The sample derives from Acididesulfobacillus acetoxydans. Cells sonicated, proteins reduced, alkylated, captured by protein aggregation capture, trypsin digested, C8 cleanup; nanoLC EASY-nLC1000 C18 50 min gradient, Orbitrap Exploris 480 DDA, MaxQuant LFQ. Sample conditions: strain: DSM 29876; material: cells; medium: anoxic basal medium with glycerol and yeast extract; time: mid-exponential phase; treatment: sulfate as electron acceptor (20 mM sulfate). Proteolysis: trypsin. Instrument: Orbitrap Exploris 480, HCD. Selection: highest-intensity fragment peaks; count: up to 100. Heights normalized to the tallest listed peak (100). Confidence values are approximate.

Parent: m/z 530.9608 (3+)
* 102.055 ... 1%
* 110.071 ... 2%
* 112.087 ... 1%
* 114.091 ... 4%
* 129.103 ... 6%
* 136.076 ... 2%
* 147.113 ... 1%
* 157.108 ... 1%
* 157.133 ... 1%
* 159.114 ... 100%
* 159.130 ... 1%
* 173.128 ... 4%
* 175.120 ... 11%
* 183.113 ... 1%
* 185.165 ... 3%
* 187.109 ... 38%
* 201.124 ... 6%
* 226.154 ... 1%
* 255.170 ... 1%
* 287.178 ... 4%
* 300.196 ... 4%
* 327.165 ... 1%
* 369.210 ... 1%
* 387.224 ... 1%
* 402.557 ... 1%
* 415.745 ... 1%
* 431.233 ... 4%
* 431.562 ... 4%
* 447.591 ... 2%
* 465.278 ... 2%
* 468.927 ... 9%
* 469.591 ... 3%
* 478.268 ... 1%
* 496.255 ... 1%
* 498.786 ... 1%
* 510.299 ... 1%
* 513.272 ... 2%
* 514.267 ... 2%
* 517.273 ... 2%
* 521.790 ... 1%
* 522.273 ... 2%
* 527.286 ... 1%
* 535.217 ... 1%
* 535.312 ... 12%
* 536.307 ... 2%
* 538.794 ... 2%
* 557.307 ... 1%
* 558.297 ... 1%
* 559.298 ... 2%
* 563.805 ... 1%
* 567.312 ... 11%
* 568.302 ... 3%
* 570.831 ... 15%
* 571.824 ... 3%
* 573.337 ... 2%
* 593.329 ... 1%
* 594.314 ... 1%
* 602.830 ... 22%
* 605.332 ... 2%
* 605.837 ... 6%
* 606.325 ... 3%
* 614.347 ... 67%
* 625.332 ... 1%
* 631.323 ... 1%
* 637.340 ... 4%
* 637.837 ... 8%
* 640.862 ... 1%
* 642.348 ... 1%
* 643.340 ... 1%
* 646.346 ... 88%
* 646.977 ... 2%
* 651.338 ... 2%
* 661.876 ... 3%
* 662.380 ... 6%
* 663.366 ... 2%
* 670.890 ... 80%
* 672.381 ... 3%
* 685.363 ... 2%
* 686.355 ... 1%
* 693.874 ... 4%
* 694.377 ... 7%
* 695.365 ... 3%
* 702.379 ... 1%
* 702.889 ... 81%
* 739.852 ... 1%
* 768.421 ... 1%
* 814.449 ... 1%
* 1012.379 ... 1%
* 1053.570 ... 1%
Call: SVISAGM[Oxidation]VKELRER
Confidence: 99%
Other contenders: nothing close
Modified residues: oxidation on M7 | Elemental formula: C66H119N21O22S | Theoretical neutral mass: 1589.8559 Da | Explained intensity: 85% | Bonds covered: 10 of 13 | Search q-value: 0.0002 | Protein: Elongation factor Ts (tsf, A0A8S0WQD7) | Protein positions: 2-15 | Species: Acididesulfobacillus acetoxydans | Order not fixed by the main ion series: S1-V2, L11-E13
Peak labels:
159.114: a_2
646.346: y_11++
702.889: y_12++
670.890: y_12-CH4SO++
614.347: y_11-CH4SO++
187.109: b_2
602.830: y_10++
570.831: y_10-CH4SO++
535.312: y_9-CH4SO++
175.120: y_1
567.312: y_9++
468.927: y_12+++
637.837: y_11-NH3++
694.377: y_12-NH3++
201.124: internal IS
431.233: y_11+++
287.178: y_4++
300.196: b_3
637.340: y_11-H2O++
693.874: y_12-H2O++
173.128: internal IS-CO
685.363: y_5-NH3
538.794: y_8++
465.278: y_7++
594.314: y_10-NH3++
369.210: b_4-H2O
415.745: y_6++
157.108: y_1-H2O
112.087: R-NH3 immonium
387.224: b_4
183.113: internal IS-H2O
102.055: E immonium
702.379: y_5
557.307: b_11-H2O++
558.297: y_9-H2O++